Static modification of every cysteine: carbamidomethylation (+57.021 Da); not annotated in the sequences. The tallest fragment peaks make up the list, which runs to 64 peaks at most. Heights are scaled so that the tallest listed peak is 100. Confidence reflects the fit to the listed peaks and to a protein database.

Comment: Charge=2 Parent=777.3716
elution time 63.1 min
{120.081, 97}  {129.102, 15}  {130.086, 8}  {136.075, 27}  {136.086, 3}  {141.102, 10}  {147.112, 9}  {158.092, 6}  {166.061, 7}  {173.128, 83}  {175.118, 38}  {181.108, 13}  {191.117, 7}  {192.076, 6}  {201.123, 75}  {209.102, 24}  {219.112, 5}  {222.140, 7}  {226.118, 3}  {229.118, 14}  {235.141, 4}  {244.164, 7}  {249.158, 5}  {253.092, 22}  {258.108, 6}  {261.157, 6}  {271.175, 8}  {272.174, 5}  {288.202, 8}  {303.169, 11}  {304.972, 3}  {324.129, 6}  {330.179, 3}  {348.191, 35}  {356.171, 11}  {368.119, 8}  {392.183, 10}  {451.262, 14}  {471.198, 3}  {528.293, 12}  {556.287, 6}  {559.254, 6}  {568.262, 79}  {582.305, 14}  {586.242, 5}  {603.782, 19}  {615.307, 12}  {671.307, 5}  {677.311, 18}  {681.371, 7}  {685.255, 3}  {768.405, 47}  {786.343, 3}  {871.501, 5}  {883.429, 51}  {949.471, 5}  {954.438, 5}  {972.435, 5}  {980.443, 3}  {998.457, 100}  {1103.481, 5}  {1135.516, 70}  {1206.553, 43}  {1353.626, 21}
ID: SLFAHDDSVMYLR
How sure: confident
Runners-up: n/a
Calculated mass: 1552.7344 Da
Error: -3.7 ppm
Bonds covered: 11 of 12
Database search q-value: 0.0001
From protein: WD repeat-containing protein 3 (Wdr3, Q8BHB4)
Order taken from the database: S1-L2
Marked peaks: 120.081 -> F immonium, 136.075 -> Y immonium, 158.092 -> y1-NH3, 173.128 -> a2, 175.118 -> y1, 181.108 -> internal AH-CO, 191.117 -> internal FA-CO, 201.123 -> b2, 209.102 -> internal AH, 219.112 -> internal FA, 253.092 -> internal HD, 261.157 -> internal LF, 271.175 -> y2-NH3, 288.202 -> y2, 324.129 -> internal AHD, 330.179 -> b3-H2O, 348.191 -> b3, 356.171 -> internal FAH, 368.119 -> internal HDD, 451.262 -> y3, 471.198 -> internal FAHD, 528.293 -> a5, 556.287 -> b5, 559.254 -> y9-H2O^2, 568.262 -> y9^2, 582.305 -> y4, 603.782 -> y10^2, 671.307 -> b6, 677.311 -> y11^2, 681.371 -> y5, 768.405 -> y6, 786.343 -> b7, 883.429 -> y7, 954.438 -> b9-H2O, 972.435 -> b9, 980.443 -> y8-H2O, 998.457 -> y8, 1103.481 -> b10, 1135.516 -> y9, 1206.553 -> y10, 1353.626 -> y11

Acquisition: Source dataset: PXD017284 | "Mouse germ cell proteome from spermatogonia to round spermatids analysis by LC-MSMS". Species: Mus musculus. Sample conditions: material: male germ cells; fraction: fraction 3. The protease here was trypsin. MS/MS on Q Exactive HF, fragmentation by HCD.